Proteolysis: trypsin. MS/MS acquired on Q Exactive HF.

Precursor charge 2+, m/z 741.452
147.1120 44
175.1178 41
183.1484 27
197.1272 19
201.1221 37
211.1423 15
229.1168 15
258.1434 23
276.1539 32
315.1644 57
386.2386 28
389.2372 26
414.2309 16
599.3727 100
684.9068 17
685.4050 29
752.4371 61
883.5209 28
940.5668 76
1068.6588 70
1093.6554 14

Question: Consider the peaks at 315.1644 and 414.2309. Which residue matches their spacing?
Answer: The interval measures 99.0665 and matches valine (V), residue mass 99.0684.

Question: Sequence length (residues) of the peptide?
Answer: 13 residues in total.

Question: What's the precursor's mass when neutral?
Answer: A neutral mass of 1480.889 Da follows from (m/z − 1.00728) × 2.

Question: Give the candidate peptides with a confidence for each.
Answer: ISNVKDLLPLLEK
Certainty: very high

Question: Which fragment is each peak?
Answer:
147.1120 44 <y1>
175.1178 41 <?>
183.1484 27 <internal LP-CO>
197.1272 19 <?>
201.1221 37 <b2>
211.1423 15 <internal LP>
229.1168 15 <internal DL>
258.1434 23 <y2-H2O>
276.1539 32 <y2>
315.1644 57 <b3>
386.2386 28 <a4>
389.2372 26 <y3>
414.2309 16 <b4>
599.3727 100 <y5>
684.9068 17 <y12 2+>
685.4050 29 <?>
752.4371 61 <?>
883.5209 28 <b8>
940.5668 76 <y8>
1068.6588 70 <y9>
1093.6554 14 <b10>

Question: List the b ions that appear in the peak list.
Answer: b2, b3, b4, b8 and b10.

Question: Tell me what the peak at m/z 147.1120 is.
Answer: m/z 147.1120 is labelled y1, which refers to the last residue (K), charge 1+.

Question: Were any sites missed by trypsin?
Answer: 1 missed: after K5.